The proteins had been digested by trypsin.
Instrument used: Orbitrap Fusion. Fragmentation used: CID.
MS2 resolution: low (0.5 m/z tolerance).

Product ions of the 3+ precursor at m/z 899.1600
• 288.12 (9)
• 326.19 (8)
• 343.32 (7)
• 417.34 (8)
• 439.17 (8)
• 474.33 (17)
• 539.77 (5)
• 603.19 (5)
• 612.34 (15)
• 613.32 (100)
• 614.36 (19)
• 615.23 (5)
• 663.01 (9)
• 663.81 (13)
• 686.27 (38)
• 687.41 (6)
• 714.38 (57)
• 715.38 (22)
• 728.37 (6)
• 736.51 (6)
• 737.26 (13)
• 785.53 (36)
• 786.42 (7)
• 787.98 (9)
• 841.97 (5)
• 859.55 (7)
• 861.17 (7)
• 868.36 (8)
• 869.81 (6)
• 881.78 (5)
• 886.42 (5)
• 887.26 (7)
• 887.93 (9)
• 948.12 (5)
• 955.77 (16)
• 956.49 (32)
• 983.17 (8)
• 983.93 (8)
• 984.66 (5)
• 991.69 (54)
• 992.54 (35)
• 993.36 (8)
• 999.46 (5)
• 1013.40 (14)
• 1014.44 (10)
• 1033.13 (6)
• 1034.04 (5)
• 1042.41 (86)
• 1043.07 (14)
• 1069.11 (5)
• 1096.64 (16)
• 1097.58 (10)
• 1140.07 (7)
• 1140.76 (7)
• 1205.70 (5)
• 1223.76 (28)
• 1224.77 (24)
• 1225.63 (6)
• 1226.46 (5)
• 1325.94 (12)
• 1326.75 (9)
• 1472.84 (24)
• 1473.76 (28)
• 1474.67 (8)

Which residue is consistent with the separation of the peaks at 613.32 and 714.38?
The gap amounts to 101.06; the matching residue is threonine (T) at residue mass 101.05.

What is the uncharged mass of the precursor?
2694.458 Da, calculated as (m/z − 1.00728) × 3.

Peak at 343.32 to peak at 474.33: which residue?
gap=131.01; residue=methionine (M); residue mass=131.04

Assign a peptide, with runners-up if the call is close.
{"(tmt)-LMPDPLSLNDFPIDIATPVEIR": "99%"}

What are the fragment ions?
y2	288.12
b1	343.32
y3	417.34
b2	474.33
y11(2+)	612.34
y5	613.32
y5+i	614.36
b4 or y12(2+)	686.27
y6	714.38
y6+i	715.38
b11(2+)	737.26
y7 or b12(2+)	785.53
b13(2+)	841.97
b15(2+)	956.49
b16(2+)	991.69
y9	1013.40
y9+i	1014.44
b17-H2O(2+)	1033.13
b17(2+)	1042.41
b8	1096.64
b8+i	1097.58
b19(2+)	1140.07
y11-H2O	1205.70
y11	1223.76
y11+i	1224.77
b10	1325.94
b10+i	1326.75
b11	1472.84
b11+i	1473.76

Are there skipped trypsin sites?
None.

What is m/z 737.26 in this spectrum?
The signal at m/z 737.26 corresponds to b11(2+), namely the first 11 residues (LMPDPLSLNDF), charge 2+.

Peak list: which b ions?
b1, b2, b8, b10, b11, b13, b15, b16, b17 and b19.